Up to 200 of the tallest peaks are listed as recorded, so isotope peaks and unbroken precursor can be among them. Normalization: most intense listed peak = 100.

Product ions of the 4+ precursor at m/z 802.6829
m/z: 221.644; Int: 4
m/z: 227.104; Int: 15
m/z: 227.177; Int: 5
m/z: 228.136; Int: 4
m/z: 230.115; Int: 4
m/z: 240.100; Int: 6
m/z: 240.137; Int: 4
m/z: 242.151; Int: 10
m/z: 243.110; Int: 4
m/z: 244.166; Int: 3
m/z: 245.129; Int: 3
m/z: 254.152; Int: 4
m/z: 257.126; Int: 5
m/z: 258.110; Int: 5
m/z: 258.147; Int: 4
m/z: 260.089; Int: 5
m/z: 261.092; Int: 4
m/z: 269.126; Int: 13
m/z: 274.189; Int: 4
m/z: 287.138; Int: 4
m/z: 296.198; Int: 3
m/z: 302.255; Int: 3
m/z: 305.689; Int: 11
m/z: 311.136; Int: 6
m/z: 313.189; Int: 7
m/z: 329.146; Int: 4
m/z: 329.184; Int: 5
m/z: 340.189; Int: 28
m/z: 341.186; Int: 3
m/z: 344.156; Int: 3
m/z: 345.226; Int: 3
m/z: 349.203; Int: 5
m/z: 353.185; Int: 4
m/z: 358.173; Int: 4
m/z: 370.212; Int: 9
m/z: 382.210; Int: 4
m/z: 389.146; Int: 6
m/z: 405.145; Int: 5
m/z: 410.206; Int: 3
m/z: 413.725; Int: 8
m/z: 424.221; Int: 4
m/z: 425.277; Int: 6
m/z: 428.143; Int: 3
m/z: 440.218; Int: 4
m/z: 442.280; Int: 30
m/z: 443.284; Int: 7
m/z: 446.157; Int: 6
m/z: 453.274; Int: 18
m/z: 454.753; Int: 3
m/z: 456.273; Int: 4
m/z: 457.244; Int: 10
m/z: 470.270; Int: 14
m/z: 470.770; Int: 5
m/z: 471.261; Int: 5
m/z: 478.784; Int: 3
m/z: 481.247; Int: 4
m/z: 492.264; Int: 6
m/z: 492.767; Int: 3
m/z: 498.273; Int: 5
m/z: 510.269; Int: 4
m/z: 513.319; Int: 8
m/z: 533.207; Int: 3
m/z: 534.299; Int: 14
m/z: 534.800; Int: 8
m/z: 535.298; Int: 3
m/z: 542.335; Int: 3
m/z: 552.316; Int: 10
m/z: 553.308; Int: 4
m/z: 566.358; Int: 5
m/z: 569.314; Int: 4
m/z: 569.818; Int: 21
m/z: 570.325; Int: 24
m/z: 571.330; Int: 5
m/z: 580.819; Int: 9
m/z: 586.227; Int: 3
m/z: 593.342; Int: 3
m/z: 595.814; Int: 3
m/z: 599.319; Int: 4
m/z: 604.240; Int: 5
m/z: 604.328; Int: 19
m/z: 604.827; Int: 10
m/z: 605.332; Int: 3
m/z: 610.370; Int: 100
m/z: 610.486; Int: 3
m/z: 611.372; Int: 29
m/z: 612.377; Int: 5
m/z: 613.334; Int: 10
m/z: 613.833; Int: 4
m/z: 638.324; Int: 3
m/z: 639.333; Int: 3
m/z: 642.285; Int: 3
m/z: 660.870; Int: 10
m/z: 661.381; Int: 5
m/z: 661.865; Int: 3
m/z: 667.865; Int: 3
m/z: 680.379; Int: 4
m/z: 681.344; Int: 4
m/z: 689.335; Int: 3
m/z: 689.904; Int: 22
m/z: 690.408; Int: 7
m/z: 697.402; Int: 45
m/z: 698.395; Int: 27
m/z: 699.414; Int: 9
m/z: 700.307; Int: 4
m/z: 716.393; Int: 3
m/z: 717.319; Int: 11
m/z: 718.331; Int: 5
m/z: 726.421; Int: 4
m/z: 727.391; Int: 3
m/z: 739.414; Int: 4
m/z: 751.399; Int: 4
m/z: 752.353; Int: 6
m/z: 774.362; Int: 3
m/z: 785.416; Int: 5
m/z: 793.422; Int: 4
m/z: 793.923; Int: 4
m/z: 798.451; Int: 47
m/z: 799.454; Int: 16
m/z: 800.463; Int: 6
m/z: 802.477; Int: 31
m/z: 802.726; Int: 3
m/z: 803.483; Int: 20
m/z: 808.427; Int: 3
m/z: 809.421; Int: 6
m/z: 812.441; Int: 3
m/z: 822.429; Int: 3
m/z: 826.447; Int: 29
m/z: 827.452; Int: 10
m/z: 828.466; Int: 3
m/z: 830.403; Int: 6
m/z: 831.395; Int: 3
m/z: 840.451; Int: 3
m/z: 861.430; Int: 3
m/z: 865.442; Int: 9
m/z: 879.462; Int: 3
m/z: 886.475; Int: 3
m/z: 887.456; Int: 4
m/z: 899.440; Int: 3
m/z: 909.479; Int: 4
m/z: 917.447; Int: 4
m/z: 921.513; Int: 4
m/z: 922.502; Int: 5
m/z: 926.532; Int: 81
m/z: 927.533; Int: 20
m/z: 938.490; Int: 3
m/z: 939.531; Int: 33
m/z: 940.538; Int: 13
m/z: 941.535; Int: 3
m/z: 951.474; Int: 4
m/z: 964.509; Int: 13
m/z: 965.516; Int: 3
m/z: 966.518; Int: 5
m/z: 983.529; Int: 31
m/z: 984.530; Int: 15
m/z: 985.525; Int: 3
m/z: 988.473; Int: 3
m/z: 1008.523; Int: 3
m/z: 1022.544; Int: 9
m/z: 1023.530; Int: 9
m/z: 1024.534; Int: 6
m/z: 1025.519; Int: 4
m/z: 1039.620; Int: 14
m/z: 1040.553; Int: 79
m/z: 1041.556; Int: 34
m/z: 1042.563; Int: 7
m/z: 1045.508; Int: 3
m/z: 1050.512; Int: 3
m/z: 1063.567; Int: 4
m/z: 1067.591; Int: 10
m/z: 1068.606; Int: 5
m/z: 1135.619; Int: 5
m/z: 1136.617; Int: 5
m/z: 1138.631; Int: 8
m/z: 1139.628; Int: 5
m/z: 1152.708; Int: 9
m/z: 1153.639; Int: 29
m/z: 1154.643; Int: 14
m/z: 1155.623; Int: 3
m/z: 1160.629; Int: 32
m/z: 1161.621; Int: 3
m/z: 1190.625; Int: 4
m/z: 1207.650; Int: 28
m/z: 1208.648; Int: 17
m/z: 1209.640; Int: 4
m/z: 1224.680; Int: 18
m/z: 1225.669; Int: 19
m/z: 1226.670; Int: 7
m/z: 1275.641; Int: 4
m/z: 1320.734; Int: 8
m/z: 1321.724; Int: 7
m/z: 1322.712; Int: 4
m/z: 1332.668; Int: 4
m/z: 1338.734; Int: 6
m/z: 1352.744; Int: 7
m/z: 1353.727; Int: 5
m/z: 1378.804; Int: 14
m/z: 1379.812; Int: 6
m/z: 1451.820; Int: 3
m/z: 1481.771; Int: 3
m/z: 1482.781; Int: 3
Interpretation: VTGAQLQQIQASLLGSMEQALGGQTSPAPAVR, confident
Chemical formula: C136H231N41O46S | Calculated monoisotopic mass: 3206.6718 Da | Explained intensity: 56% | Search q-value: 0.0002 | From protein: Hexokinase-3 (HK3, F6Z3G9) | Residues: 42-73 | Organism: Equus caballus | Residues whose order the peaks leave open: V1-G3, G15-M17, G23-Q24, V31-R32
Peak assignments: 221.644 is y4++, 227.177 is internal LL, 228.136 is internal LGG, 230.115 is internal QT, 240.100 is internal EQ-H2O, 240.137 is b3-H2O, 242.151 is internal QL, 243.110 is internal GGQ, 257.126 is internal QQ, 258.110 is internal EQ, 258.147 is b3, 261.092 is internal ME, 269.126 is internal QAS-H2O, 274.189 is y2, 287.138 is internal QAS, 305.689 is y6++, 311.136 is internal EQA-H2O, 313.189 is internal AQL, 329.146 is internal EQA, 329.184 is b4, 344.156 is internal GGQT, 345.226 is y3, 349.203 is y7++, 353.185 is internal SPAP, 358.173 is internal TGAQ, 370.212 is internal QLQ, 405.145 is internal GSME, 440.218 is b5-NH3, 442.280 is y4, 443.284 is y4 iso1, 454.753 is y9-H2O++, 457.244 is b5, 498.273 is internal QLQQ, 513.319 is y5, 542.335 is a6, 552.316 is b6-H2O, 570.325 is b6, 571.330 is b6 iso1, 593.342 is y6-NH3, 604.328 is y13-NH3++, 604.827 is y13-NH3++ iso1, 605.332 is y13-NH3++ iso2, 610.370 is y6, 611.372 is y6 iso1, 612.377 is y6 iso2, 667.865 is y14-H2O++, 680.379 is b7-H2O, 697.402 is y7, 798.451 is y8, 799.454 is y8 iso1, 800.463 is y8 iso2, 809.421 is b8-NH3, 826.447 is b8, 827.452 is b8 iso1, 909.479 is y9-NH3, 921.513 is b9-H2O, 922.502 is b9-NH3, 939.531 is b9, 940.538 is b9 iso1, 941.535 is b9 iso2, 983.529 is y10, 984.530 is y10 iso1, 985.525 is y10 iso2, 1022.544 is y11-H2O, 1023.530 is y11-NH3, 1024.534 is y11-NH3 iso1, 1040.553 is y11, 1041.556 is y11 iso1, 1042.563 is y11 iso2, 1067.591 is b10, 1135.619 is y12-H2O, 1136.617 is y12-H2O iso1, 1138.631 is b11, 1139.628 is b11 iso1, 1153.639 is y12, 1154.643 is y12 iso1, 1207.650 is b12-H2O, 1208.648 is b12-H2O iso1, 1209.640 is b12-H2O iso2, 1224.680 is y13, 1225.669 is b12, 1226.670 is b12 iso1, 1320.734 is b13-H2O, 1338.734 is b13, 1352.744 is y14, 1451.820 is b14, 1481.771 is y15, 1482.781 is y15 iso1

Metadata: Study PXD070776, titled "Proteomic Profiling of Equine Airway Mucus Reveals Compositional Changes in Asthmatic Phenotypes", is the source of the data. The material is from Equus caballus. Digestion protease: trypsin. Fragmentation: HCD; instrument: Q Exactive HF.